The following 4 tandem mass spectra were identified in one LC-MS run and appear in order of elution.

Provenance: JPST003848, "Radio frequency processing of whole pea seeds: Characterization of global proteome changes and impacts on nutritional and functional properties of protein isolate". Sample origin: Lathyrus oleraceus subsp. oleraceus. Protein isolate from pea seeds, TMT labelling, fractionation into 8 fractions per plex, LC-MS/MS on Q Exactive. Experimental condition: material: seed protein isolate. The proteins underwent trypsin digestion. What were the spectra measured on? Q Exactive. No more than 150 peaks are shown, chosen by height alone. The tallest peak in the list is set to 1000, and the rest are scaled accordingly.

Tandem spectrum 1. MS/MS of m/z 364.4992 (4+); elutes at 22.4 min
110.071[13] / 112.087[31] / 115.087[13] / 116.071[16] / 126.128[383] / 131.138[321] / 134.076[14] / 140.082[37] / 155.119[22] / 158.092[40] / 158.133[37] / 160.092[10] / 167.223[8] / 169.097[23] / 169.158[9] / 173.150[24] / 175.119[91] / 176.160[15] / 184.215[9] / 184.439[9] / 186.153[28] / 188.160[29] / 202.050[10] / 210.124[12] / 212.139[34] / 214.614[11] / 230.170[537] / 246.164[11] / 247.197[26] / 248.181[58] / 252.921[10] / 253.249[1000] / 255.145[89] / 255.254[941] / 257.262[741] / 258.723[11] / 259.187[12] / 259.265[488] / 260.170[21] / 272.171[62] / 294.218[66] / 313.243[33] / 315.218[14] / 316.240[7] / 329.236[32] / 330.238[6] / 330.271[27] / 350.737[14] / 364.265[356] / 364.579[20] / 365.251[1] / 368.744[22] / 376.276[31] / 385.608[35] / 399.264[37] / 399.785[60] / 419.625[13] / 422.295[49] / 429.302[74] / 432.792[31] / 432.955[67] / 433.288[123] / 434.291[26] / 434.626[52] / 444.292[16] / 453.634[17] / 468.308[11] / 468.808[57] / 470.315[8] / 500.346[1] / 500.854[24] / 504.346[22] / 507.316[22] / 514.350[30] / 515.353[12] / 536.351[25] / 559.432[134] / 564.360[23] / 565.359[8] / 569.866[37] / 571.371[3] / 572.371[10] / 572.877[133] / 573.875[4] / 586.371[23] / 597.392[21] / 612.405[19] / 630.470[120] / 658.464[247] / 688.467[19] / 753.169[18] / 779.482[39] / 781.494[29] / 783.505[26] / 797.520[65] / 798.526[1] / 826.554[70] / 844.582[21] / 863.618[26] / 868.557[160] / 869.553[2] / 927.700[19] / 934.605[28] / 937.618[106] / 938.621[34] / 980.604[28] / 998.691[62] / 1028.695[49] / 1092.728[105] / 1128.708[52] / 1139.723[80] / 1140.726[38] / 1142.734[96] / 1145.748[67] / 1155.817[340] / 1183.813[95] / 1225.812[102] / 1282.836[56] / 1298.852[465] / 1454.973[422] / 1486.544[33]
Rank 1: [TMT6plex]-K[TMT6plex]APAK[TMT6plex]PR (probable)
Error: -1.7 ppm | Neutral mass: 1453.968 Da | Order taken from the database: none
Explained peaks:
imm R-NH3 112.087
reporter 126.128
reporter 131.138
y1-NH3 158.092
y1 175.119
intact tag 230.170
y2-NH3 255.145
y2 272.171
b1^2 294.218
y3^2 315.218
y4^2 350.737
y5^2 399.264
a1 559.432
y3-NH3 612.405
a2 630.470
b2 658.464
y5 797.520
y5+i 798.526
b4 826.554
y6 868.557
y6+i 869.553
a5 1155.817
b5 1183.813
precursor 1454.973

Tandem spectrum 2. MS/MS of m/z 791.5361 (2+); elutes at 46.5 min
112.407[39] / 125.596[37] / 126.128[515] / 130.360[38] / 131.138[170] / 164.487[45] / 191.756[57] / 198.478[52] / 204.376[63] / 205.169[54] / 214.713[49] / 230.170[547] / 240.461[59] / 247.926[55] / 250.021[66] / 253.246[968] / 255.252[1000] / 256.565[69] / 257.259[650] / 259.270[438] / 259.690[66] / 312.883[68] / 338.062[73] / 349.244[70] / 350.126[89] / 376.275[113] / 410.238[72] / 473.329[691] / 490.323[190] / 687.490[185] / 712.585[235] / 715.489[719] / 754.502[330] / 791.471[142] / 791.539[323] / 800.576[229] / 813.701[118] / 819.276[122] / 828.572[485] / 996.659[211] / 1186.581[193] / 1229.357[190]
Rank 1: [TMT6plex]-K[TMT6plex]GAIPALPK[TMT6plex] (secure)
Error: -0.6 ppm | Neutral mass: 1581.058 Da | Order taken from the database: K1-A3, P5-A6
Explained peaks:
reporter 126.128
reporter 131.138
intact tag 230.170
y1 376.275
y2 473.329
b6-NH3^2 490.323
a3 687.490
b3 715.489
y5 754.502
precursor^2 791.539
a4 800.576
b4 828.572
b6 996.659

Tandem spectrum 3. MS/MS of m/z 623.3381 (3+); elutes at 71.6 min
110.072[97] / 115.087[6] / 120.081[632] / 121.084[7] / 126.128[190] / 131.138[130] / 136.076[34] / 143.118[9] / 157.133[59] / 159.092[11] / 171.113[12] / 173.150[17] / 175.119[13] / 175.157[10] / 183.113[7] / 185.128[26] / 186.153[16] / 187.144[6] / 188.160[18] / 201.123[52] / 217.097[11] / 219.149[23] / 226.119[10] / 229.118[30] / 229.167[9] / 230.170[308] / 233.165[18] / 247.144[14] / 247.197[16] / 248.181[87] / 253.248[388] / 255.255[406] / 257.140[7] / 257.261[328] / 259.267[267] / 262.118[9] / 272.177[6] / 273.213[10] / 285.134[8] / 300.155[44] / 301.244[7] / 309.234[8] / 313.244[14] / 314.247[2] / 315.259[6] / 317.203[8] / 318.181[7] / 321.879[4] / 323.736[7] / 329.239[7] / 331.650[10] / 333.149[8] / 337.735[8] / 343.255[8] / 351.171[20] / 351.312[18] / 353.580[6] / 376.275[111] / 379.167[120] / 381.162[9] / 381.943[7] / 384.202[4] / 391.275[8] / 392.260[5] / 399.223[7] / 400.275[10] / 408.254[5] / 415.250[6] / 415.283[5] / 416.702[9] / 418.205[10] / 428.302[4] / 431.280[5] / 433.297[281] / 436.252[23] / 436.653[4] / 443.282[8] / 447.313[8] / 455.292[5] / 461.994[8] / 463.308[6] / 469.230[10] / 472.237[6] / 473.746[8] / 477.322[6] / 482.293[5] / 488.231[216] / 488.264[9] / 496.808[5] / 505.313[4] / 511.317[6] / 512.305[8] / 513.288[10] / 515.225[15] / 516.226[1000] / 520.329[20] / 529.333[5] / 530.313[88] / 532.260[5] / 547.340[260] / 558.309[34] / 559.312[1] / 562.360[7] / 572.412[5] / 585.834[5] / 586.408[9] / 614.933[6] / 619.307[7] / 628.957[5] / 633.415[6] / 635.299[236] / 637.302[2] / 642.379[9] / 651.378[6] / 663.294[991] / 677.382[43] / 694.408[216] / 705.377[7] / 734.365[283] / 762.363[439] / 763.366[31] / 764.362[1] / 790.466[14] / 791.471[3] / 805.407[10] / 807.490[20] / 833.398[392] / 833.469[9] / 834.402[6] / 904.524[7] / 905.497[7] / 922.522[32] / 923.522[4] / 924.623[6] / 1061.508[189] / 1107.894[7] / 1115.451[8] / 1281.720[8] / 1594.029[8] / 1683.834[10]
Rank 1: [+229.1629]-C[+45.9877]HFVAIDIFNGK[+229.1629] (probable)
Neutral mass: 1866.992 Da
Explained peaks:
imm H 110.072
imm F 120.081
imm F+i 121.084
reporter 126.128
reporter 131.138
internal VA-CO 143.118
internal AI-CO 157.133
internal VA 171.113
internal AI 185.128
internal ID-CO 201.123
internal FV-CO 219.149
internal ID 229.118
intact tag 230.170
internal FV 247.144
internal HF-CO 257.140
internal FN 262.118
internal HF 285.134
internal AID 300.155
internal FVA 318.181
a1 351.171
y1 376.275
b1 379.167
internal HFV 384.202
internal VAID 399.223
y2-H2O 415.283
y2 433.297
b6^2 473.746
a2 488.231
b2 516.226
y3-H2O 529.333
y3-NH3 530.313
y3 547.340
a3 635.299
b3 663.294
y4-NH3 677.382
y4 694.408
a4 734.365
b4 762.363
b4+i 763.366
b4+2i 764.362
y5-NH3 790.466
y5-NH3+i 791.471
a5 805.407
y5 807.490
b5 833.398
b5+i 834.402
y6-NH3 905.497
y6 922.522
y6+i 923.522
b7 1061.508

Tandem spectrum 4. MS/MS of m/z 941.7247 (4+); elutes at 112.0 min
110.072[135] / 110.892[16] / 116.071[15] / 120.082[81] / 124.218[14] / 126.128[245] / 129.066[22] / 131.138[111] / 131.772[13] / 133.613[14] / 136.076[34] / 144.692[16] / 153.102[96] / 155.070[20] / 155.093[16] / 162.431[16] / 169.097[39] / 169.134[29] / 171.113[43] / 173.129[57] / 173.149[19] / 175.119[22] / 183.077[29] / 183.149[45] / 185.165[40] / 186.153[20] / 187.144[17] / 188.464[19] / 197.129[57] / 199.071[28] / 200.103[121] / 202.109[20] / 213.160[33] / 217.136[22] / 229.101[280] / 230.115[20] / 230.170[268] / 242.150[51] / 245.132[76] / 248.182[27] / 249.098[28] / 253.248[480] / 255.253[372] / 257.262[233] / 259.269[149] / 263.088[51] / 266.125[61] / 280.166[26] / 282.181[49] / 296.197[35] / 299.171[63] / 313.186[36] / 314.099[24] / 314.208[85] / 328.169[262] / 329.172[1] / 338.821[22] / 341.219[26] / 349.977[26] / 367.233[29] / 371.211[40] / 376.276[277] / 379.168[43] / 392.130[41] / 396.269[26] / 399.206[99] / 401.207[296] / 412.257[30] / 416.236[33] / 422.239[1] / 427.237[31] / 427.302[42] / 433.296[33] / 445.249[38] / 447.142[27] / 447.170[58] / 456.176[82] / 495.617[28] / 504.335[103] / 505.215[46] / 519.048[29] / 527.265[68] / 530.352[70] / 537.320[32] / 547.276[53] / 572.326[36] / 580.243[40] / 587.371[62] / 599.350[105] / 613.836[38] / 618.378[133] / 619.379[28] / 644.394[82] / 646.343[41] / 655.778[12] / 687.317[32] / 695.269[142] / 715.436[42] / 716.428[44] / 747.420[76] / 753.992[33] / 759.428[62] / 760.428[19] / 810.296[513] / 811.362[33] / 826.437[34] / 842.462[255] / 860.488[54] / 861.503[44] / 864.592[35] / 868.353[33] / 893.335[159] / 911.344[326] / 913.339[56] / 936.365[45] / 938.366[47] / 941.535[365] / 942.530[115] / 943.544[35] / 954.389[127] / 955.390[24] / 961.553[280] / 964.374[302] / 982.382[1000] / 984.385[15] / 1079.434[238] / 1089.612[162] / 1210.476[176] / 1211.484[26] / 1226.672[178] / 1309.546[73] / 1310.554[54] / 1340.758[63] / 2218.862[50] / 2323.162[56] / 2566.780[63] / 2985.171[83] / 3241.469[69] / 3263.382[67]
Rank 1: [+229.1629]-C[+45.9877]SNDDTAPMVAQLVTVIMMELHQTLENQK[+229.1629] (probable)
Neutral mass: 3762.870 Da
Explained peaks:
imm H 110.072
reporter 126.128
reporter 131.138
internal AP 169.097
internal VA 171.113
internal LV-CO 185.165
internal AQ 200.103
internal LV 213.160
internal IM-CO 217.136
internal PM 229.101
internal QT 230.115
intact tag 230.170
internal QL 242.150
internal IM 245.132
internal MM 263.088
internal HQ 266.125
internal LVT-H2O 296.197
internal VAQ 299.171
internal AQL 313.186
internal LVT 314.208
internal PMV 328.169
internal PMV+i 329.172
internal QLV 341.219
y1 376.276
b1 379.168
internal MME 392.130
internal APMV 399.206
internal VAQL 412.257
y5-NH3^2 422.239
internal TVIM 445.249
y2 504.335
internal IMME 505.215
internal PMVAQ 527.265
b3 580.243
y8^2 613.836
y3 618.378
y3+i 619.379
b4 695.269
y4 747.420
b5 810.296
b6-H2O 893.335
b6 911.344
a7 954.389
a7+i 955.390
y6 961.553
b7-H2O 964.374
b7 982.382
b8 1079.434
y7 1089.612
b9 1210.476
b9+i 1211.484
y8 1226.672
b10 1309.546
b10+i 1310.554